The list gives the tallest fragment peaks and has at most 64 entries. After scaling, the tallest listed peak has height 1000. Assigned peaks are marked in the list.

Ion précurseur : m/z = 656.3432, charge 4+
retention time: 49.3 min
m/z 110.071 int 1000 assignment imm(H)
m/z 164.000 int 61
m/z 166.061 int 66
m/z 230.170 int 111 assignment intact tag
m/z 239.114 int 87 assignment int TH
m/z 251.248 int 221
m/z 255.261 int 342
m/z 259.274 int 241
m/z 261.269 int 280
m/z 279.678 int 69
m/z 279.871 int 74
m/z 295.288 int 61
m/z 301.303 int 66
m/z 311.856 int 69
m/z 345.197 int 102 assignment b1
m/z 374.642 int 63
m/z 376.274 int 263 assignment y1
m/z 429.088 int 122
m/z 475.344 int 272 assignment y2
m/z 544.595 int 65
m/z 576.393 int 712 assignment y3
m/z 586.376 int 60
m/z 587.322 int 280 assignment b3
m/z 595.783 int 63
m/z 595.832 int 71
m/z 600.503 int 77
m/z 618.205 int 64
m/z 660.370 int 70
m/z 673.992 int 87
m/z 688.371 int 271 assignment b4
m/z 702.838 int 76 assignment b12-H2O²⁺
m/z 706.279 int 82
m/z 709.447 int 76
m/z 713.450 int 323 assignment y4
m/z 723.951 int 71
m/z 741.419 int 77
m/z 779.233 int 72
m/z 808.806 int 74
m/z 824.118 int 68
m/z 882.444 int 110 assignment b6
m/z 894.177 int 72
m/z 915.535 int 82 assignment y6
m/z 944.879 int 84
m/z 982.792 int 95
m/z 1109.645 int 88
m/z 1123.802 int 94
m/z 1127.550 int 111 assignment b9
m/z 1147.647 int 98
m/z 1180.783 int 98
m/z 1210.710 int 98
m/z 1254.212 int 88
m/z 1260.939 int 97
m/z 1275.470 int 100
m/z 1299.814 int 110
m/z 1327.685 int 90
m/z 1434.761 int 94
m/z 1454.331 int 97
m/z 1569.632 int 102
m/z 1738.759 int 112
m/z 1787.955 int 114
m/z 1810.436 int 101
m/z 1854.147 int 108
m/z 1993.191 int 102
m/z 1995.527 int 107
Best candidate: [TMT6plex]-DIETHGGTSHASVEGTTHTVK[TMT6plex] - very strong, 99%
Mass error: -0.5 ppm
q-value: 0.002
Precursor neutral mass: 2621.344 Da
Order taken from the database: I2-E3, H5-G6, G7-S9, H10-G15

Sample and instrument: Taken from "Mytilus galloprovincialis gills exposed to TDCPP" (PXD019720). The sample material stems from Mytilus galloprovincialis. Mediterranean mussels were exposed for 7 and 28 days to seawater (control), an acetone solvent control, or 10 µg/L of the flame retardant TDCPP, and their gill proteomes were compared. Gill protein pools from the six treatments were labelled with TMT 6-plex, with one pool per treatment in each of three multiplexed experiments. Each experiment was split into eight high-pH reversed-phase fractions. Conditions of this sample: run type: fraction series; material: gills; mixed conditions: control, solvent control (acetone) and TDCPP 10 µg/L at 7 and 28 days; extract: high pH reversed-phase peptide fraction; fraction: fraction 5. The peptides come from proteins digested with trypsin. MS/MS acquired on LTQ Orbitrap Elite.